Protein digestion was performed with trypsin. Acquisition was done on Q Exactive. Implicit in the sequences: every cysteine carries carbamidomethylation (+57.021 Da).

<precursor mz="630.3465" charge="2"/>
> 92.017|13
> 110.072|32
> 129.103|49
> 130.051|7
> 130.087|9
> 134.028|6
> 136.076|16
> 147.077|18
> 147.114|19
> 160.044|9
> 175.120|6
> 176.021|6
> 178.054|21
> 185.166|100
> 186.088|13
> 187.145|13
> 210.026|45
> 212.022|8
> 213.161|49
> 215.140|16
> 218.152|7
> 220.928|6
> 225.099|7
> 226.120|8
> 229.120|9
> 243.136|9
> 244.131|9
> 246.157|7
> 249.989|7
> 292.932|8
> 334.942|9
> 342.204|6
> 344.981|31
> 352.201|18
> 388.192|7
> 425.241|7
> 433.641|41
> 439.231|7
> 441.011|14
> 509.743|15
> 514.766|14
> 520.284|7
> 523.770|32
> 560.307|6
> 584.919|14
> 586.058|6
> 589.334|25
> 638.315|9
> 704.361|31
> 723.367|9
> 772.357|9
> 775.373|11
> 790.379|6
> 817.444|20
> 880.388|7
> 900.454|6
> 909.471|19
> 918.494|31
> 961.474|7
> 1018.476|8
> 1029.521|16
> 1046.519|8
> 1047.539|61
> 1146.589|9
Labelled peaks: 129.10 -> y1-18 | 130.09 -> y1-17 | 147.11 -> y1 | 185.17 -> a2 | 213.16 -> b2 | 342.20 -> b3 | 425.24 -> b4-18 | 589.33 -> y6 | 704.36 -> y7 | 817.44 -> y8 | 918.49 -> y9 | 1029.52 -> y10-18 | 1047.54 -> y10
Suggested sequence: IVETLDGGNTLK
Reliability: 99%
PTMs: none; Molecular formula: C54H94N14O20; Calculated mass: 1258.6769 Da; Intensity explained: 40%; Bonds covered: 6 of 11; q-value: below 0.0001; Measured neutral mass: 1258.678 Da
Probable co-eluting peptide: TLHSVYGLDKQ, 2+, precursor 630.83. Ions: 147.08 -> y1 | 215.14 -> b2 | 352.20 -> b3 | 439.23 -> b4 | 560.31 -> y5 | 723.37 -> y6 | 909.47 -> y8